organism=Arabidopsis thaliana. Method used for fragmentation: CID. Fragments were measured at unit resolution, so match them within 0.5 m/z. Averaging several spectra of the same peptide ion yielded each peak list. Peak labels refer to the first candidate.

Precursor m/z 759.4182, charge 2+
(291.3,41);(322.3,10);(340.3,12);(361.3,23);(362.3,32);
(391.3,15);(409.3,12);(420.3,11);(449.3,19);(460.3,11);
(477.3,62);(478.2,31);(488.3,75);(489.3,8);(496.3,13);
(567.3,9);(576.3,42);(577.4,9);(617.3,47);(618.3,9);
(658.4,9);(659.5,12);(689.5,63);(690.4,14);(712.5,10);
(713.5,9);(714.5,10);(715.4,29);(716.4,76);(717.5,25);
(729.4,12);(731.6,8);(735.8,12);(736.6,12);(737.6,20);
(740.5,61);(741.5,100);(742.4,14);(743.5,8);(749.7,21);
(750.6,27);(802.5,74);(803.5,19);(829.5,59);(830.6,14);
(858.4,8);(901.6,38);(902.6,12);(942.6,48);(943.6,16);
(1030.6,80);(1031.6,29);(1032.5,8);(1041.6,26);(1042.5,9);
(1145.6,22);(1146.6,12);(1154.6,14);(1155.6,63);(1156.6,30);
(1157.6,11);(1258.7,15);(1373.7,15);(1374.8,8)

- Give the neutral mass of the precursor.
  1516.822 Da, from (m/z − 1.00728) × 2.

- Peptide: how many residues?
  Peptide length = 13 residues.

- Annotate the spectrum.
  y4 at 420.3 | y5 +G at 477.3 | y6 +V at 576.3 | y7 +L at 689.5 | y8 +I at 802.5 | y9 +V at 901.6 | y10 +E at 1030.6 | y11 +D at 1145.6 | y12 +I at 1258.7 | b3 +[iTRAQ4plex]-DID at 488.3 | b4 +E at 617.3 | b5 +V at 716.4 | b6 +I at 829.5 | b7 +L at 942.6 | b8 +V at 1041.6 | b10 +GG at 1155.6 | a3 at 460.3 | precursor-H2O²⁺ at 750.6 | b3+i at 489.3 | y6+i at 577.4 | b4+i at 618.3 | y7+i at 690.4 | b5+i at 717.5 | y8+i at 803.5 | b6+i at 830.6 | y9+i at 902.6 | b7+i at 943.6 | y10+i at 1031.6 | b8+i at 1042.5 | y11+i at 1146.6 | b10+i at 1156.6

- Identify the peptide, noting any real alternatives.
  {"[iTRAQ4plex]-DIDEVILVGGSTR": 0.99}

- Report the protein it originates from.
  Heat shock 70 kDa protein 7, chloroplastic (HSP70-7, Q9LTX9), residues 404 to 416 (shared; other genes: 1).

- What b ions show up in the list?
  b3, b4, b5, b6, b7, b8 and b10.

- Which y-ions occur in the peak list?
  y4, y5, y6, y7, y8, y9, y10, y11 and y12.